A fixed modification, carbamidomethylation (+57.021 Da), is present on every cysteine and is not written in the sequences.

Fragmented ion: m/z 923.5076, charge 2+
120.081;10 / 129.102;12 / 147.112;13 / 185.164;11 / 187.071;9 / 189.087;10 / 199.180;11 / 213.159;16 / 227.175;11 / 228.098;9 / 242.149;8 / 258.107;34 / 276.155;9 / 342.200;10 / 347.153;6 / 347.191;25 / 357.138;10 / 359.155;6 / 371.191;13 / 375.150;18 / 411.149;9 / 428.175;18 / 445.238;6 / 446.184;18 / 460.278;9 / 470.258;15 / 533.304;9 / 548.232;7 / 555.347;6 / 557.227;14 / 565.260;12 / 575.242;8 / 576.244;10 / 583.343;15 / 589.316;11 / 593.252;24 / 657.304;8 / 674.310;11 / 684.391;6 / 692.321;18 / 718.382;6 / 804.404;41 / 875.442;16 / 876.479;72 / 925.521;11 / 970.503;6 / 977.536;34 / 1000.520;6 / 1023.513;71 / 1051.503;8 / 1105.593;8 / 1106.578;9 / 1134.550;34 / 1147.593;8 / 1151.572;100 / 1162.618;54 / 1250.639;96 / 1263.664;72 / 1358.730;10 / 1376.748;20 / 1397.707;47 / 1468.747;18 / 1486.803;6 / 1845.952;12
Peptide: VLEQLTGQTPVFSK[+72.0211]AR
Posterior probability: 75%
Also possible: none
Fragment ions: 120.081 immonium F, 185.164 a2, 213.159 b2, 342.200 b3, 371.191 internal-LEQ, 470.258 b4, 533.304 y4, 555.347 a5, 583.343 b5, 684.391 b6, 977.536 y8, 1105.593 y9, 1162.618 y10, 1263.664 y11, 1358.730 y12-H2O, 1376.748 y12, 1486.803 y13-H2O

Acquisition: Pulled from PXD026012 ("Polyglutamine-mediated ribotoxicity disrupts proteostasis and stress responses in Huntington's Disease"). The study covers Homo sapiens and Mus musculus. Sample conditions: method: HCD, Orbitrap MS/MS peak list (MaxQuant). Digestion protease: trypsin. Where isotope peaks gave a fragment's charge, it was converted to its singly charged m/z.